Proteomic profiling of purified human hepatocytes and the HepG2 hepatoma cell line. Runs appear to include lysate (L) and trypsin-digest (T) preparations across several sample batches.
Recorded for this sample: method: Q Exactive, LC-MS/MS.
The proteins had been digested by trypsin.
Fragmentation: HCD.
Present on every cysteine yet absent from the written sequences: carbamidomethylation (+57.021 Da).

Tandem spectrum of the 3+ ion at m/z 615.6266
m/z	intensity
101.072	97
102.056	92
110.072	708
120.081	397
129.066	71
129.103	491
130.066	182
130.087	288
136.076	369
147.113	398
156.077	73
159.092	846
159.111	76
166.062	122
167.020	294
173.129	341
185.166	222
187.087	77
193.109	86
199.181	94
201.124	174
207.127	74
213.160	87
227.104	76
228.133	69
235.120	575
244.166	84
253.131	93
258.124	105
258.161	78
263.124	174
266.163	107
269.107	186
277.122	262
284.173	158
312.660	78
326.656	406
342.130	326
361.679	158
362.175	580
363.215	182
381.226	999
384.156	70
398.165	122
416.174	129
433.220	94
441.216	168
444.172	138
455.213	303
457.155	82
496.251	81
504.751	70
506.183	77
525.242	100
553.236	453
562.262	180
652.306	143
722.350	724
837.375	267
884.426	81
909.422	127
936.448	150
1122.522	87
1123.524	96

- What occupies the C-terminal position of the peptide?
  K, that is, lysine.

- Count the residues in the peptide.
  It has 15 residues.

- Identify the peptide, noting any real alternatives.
  HMFHVAWVDPEDPHK
Est. probability: 99%

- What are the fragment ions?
  102.06	imm(E)
110.07	imm(H)
120.08	imm(F)
129.10	y1-18
130.09	y1-17
147.11	y1
159.09	imm(W)
207.13	internal PH-28
227.10	internal PE
235.12	internal PH
258.12	internal AW
266.16	y2-18
269.11	b2
277.12	b4^2
284.17	y2
326.66	b5^2
342.13	internal DPE
361.68	y6^2
362.18	b6^2
363.22	y3-18
381.23	y3
398.17	b3-18
416.17	b3
455.21	b7^2
457.16	internal DPED
496.25	y4
504.75	b8^2
525.24	a4
553.24	b4
562.26	b9^2
652.31	b5
722.35	y6
837.38	y7
909.42	b7
936.45	y8
1122.52	y9
1123.52	b9

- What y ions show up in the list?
  y1, y2, y3, y4, y6, y7, y8 and y9.

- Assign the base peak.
  mz=381.226; ion=y3; description=the last 3 residues (PHK), charge 1+

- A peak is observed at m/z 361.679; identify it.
  mz=361.679; ion=y6^2; description=the last 6 residues (PEDPHK), charge 2+

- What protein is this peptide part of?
  Acetyl-CoA carboxylase 2 (ACACB, O00763), residues 1843 to 1857.